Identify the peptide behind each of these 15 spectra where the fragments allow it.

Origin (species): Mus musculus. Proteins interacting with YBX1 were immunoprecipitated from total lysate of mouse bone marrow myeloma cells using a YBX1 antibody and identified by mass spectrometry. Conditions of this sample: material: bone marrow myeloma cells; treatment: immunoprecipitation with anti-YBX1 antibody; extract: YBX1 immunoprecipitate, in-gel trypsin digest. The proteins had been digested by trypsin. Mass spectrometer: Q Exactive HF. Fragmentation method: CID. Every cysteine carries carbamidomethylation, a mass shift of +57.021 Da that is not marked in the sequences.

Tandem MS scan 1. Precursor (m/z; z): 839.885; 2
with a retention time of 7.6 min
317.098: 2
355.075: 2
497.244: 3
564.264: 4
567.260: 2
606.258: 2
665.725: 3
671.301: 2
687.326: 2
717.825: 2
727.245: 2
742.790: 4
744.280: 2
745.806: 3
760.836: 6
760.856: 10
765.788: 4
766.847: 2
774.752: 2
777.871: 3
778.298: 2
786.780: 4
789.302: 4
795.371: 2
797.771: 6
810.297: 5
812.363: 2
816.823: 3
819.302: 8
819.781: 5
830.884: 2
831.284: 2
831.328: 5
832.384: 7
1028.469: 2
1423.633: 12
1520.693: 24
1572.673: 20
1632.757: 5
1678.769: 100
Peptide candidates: none found

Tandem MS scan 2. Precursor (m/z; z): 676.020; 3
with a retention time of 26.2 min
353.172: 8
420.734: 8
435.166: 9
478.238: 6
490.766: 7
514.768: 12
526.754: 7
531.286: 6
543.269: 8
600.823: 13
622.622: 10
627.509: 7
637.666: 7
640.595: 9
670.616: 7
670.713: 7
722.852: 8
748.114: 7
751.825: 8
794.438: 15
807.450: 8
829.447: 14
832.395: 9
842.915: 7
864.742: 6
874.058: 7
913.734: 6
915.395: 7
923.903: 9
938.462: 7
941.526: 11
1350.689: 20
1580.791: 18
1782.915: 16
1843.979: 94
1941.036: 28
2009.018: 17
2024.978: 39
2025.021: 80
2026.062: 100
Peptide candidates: none found

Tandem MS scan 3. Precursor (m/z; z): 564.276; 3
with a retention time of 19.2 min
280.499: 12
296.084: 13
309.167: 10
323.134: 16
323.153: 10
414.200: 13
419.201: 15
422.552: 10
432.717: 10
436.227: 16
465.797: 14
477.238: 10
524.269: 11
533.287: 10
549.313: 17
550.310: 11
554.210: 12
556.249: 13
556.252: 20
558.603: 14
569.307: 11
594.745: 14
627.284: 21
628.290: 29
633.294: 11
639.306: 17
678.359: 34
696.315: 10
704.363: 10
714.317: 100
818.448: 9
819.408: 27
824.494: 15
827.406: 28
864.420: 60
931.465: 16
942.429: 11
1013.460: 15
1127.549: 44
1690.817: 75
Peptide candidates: unassigned

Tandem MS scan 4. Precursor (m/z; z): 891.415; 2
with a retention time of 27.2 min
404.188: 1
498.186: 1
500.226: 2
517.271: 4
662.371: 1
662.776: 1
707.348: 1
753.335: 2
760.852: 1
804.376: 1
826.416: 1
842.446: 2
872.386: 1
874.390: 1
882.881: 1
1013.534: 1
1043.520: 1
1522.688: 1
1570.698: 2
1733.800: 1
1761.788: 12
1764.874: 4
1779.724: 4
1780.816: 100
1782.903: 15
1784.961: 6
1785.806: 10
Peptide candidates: not identified

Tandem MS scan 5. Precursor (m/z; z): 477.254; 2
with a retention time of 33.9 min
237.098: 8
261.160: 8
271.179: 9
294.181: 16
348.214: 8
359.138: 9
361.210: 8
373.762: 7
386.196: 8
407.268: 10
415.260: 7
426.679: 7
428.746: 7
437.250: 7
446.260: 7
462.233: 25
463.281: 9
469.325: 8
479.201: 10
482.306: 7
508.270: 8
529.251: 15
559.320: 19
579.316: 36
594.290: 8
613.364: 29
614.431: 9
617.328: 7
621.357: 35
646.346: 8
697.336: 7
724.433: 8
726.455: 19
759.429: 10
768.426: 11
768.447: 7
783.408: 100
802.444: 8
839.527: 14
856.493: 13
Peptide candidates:
- GIGFGDIFK [likely, 70%]
- something else [unlikely, 30%]
Interpreted peaks:
y(2) 294.181
y(3) 407.268
b(6)-H2O 529.251
y(5) 579.316
y(7) 783.408

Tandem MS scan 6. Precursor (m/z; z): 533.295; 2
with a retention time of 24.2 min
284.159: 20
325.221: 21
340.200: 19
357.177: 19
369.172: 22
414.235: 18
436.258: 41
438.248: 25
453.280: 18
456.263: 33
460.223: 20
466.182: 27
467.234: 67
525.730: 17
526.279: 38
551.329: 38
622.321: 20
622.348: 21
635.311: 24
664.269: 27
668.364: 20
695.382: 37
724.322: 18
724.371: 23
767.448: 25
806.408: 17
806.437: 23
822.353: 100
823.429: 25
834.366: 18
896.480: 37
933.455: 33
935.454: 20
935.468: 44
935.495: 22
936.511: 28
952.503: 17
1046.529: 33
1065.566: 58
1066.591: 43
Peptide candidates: no confident match

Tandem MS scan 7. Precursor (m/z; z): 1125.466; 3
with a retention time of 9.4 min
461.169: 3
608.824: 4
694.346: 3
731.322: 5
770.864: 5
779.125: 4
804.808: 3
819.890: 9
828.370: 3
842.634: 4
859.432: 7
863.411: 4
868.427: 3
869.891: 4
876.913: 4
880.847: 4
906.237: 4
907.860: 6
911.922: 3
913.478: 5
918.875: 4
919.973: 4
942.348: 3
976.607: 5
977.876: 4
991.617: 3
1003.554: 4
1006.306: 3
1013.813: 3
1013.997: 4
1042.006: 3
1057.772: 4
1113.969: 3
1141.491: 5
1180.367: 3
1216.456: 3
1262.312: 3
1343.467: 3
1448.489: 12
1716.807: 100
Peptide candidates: not identified

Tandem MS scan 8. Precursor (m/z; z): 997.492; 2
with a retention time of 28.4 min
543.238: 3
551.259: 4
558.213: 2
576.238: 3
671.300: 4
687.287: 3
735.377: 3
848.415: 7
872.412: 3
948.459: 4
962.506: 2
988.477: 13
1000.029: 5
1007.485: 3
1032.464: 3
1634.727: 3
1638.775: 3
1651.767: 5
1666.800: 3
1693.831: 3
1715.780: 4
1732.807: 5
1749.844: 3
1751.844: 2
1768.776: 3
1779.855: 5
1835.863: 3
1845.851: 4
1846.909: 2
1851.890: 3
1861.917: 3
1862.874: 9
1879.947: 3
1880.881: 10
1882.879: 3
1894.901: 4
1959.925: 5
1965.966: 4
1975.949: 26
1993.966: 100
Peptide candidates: unknown

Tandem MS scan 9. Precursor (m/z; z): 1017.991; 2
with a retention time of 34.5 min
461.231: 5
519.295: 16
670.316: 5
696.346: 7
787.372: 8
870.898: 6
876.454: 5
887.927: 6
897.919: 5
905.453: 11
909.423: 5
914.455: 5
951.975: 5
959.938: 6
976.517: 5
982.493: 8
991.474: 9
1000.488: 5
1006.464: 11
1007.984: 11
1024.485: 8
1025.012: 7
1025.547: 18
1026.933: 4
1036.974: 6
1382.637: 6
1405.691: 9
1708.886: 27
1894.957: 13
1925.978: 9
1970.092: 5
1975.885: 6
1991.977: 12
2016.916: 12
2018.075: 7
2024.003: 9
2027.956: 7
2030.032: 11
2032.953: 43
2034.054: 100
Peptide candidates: not identified

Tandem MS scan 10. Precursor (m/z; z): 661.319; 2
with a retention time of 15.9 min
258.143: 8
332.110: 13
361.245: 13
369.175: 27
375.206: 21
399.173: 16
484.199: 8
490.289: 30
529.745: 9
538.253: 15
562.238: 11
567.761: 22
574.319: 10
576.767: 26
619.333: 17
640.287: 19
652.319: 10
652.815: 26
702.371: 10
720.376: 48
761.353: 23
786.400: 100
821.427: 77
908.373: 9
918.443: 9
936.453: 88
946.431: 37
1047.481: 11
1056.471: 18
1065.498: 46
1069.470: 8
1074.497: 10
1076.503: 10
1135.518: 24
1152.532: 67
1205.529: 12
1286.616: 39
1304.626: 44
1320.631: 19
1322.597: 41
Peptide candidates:
- GLSENTTEETLK [probable, 90%]
Interpreted peaks:
b(3) 258.143
y(3) 361.245
b(4)-H2O 369.175
b(5)-NH3 484.199
y(4) 490.289
y(10)-NH3^2 567.761
y(5) 619.333
prec-H2O^2 652.319
prec-NH3^2 652.815
y(6)-H2O 702.371
y(6) 720.376
y(7) 821.427
y(8)-NH3 918.443
y(9)-NH3 1047.481

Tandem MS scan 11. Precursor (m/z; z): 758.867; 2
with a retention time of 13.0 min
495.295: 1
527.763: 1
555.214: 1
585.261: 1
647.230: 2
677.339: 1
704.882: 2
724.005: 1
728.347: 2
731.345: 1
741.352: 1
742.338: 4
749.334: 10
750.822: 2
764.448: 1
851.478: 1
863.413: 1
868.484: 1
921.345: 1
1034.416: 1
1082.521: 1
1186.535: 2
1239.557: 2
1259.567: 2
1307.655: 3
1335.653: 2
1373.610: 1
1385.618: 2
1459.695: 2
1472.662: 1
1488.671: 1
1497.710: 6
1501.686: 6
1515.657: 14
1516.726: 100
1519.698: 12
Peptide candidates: unidentified

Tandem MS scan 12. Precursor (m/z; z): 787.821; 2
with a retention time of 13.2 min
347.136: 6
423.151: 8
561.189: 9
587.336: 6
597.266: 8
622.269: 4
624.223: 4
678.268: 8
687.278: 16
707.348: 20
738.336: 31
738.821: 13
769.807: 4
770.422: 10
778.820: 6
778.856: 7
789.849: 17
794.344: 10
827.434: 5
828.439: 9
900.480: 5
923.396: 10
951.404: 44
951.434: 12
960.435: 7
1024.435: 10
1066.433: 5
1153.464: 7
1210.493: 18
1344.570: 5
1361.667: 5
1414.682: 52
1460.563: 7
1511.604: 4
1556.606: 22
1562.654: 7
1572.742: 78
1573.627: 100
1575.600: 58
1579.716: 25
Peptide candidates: unknown

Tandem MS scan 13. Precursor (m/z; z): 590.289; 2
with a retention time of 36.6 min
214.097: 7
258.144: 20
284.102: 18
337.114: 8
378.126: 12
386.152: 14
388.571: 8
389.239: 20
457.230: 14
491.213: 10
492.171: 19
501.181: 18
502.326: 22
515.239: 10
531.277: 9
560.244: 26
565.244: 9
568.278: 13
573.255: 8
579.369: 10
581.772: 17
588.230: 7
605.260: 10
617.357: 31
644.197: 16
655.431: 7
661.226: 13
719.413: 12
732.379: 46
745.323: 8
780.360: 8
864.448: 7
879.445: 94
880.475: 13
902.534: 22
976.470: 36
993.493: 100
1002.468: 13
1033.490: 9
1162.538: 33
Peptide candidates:
- WNFDDLLEK [confident, 99%]
Interpreted peaks:
y(2)-H2O 258.144
b(2)-NH3 284.102
y(3) 389.239
internal-DDLL 457.230
internal-FDDL 491.213
internal-NFDD 492.171
y(4) 502.326
prec-NH3^2 581.772
y(5) 617.357
b(5)-NH3 661.226
y(6) 732.379
y(7) 879.445
y(8)-NH3 976.470
y(8) 993.493

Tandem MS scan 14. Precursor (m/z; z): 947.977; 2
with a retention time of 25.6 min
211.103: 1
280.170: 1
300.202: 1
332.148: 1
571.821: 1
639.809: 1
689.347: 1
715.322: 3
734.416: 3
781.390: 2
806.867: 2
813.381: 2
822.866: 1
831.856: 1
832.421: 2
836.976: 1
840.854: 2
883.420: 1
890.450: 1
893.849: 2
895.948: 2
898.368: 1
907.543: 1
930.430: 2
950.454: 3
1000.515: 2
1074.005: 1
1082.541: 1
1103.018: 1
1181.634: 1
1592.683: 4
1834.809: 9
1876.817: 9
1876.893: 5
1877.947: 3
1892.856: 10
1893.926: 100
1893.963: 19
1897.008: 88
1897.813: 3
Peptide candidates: unassigned

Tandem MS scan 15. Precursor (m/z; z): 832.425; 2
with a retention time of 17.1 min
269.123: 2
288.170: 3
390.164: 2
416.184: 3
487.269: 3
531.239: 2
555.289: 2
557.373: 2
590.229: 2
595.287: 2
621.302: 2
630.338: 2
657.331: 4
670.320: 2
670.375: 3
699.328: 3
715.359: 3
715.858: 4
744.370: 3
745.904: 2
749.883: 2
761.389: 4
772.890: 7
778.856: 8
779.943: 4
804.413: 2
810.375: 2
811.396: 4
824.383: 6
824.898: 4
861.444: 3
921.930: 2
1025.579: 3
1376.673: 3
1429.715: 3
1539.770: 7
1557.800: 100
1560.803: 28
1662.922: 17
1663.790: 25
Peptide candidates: no peptide assigned